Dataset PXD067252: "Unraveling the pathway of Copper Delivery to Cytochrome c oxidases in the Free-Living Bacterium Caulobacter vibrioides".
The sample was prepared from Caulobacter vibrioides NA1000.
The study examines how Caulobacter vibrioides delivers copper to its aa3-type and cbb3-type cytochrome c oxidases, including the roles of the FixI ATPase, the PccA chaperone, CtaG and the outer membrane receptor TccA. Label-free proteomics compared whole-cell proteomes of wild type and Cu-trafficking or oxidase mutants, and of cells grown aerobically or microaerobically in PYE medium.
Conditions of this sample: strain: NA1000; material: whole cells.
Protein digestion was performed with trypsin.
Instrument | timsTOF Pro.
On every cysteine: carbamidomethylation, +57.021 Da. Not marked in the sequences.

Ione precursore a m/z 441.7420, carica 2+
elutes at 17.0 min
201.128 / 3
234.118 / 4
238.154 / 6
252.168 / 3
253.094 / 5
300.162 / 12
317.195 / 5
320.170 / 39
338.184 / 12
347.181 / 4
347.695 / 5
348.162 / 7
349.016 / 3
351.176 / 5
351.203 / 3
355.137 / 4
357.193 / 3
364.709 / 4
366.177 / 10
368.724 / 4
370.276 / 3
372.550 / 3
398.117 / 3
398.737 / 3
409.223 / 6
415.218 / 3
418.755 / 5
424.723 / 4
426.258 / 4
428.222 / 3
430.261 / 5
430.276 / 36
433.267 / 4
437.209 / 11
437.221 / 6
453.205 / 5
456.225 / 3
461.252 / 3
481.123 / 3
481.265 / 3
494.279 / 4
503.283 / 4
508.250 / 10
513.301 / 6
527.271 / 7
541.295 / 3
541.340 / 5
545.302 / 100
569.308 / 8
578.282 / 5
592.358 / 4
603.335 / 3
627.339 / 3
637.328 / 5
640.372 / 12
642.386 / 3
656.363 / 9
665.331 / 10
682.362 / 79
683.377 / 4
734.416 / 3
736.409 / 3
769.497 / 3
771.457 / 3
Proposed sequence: SLHDIAAR - confident
Calculated mass: 881.4719 Da
Matched intensity: 57%
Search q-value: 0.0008
Taxon: Caulobacter vibrioides
Residues the ladder does not order: S1-L2, A7-R8
Peak labels: 317.195 y3 +AAR, 430.276 y4 +I, 545.302 y5 +D, 682.362 y6 +H, 338.184 b3 +SLH, 453.205 b4 +D, 637.328 b6 +IA, 300.162 y3-NH3, 665.331 y6-NH3, 320.170 b3-H2O, 253.094 internal HD, 366.177 internal LHD